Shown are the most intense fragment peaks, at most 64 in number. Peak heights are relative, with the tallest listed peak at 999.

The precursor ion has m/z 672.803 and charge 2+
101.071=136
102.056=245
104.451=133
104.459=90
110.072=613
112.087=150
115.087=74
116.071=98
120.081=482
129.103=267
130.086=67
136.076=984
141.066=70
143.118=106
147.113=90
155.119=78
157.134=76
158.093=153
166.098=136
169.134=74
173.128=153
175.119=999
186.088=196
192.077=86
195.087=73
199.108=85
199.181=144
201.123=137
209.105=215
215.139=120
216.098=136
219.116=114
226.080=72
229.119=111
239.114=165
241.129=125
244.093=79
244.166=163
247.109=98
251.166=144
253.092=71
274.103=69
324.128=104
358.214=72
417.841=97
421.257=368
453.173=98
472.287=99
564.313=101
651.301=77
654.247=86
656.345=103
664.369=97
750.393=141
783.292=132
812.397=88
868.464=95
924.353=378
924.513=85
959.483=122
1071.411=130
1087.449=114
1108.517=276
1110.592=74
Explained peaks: y1 = 175.119 | y3 = 421.257 | y6 = 812.397 | y8 = 1087.449 | b7 = 924.353 | b8 = 1071.411 | y1-NH3 = 158.093 | b2-NH3 = 241.129 | imm. E = 102.056 | imm. R-NH3 = 112.087 | imm. F = 120.081
Putative IDs:
- TRDC(cam)FEDFVR (0.99)
Theoretical neutral mass: 1343.5928 Da; Intensity explained: 30%; Protein match: UDP-N-acetylmuramate--L-alanine ligase (murC, Q7WFS3); Measured neutral mass: 1343.591 Da; Order not shown by the fragments: T1-R2, D3-C4, F5-D7

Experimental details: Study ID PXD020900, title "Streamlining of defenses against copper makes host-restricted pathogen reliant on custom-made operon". Organism: Bordetella bronchiseptica. The sample: material: cells; medium: Stainer-Scholte medium. Digested with trypsin. MS used: Q Exactive.